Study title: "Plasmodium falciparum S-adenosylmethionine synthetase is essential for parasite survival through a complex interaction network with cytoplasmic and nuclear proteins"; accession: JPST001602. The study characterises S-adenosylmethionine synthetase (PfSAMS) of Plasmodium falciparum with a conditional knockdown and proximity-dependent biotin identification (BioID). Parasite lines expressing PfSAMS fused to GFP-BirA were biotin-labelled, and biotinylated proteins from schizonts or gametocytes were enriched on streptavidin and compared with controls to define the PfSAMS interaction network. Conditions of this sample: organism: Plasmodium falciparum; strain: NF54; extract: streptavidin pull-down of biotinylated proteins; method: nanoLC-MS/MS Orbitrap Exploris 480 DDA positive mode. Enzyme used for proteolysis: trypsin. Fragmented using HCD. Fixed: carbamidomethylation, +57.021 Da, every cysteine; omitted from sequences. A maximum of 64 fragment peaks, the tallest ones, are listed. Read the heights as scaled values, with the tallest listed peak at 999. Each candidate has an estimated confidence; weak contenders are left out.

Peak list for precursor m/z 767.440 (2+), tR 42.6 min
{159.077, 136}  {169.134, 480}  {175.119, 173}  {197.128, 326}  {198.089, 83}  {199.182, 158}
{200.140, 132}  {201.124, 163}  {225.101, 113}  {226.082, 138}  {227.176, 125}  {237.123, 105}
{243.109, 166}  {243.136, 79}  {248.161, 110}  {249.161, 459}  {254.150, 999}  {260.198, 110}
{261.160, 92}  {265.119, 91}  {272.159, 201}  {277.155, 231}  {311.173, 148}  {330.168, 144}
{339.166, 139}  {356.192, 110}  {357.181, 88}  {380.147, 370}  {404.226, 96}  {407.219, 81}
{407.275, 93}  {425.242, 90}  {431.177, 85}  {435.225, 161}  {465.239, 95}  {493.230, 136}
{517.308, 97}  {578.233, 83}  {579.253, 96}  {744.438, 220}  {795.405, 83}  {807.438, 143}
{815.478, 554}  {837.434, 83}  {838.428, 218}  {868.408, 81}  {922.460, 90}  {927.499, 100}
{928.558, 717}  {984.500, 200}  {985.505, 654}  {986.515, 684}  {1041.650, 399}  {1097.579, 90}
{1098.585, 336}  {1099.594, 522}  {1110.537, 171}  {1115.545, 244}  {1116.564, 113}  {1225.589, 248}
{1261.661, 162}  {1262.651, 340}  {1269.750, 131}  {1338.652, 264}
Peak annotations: 175.119: y1 | 404.226: y3 | 517.308: y4 | 744.438: y6 | 815.478: y7 | 928.558: y8 | 1041.650: y9 | 1269.750: y11 | 265.119: b2 | 380.147: b3 | 493.230: b4 | 237.123: a2 | 465.239: a4 | 330.168: internal TDL
Putative IDs:
  YTDLLIANLLTQR - near certain, 99%
PTMs: none
Formula: C69H116N18O21
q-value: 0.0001
Neutral mass: 1532.865 Da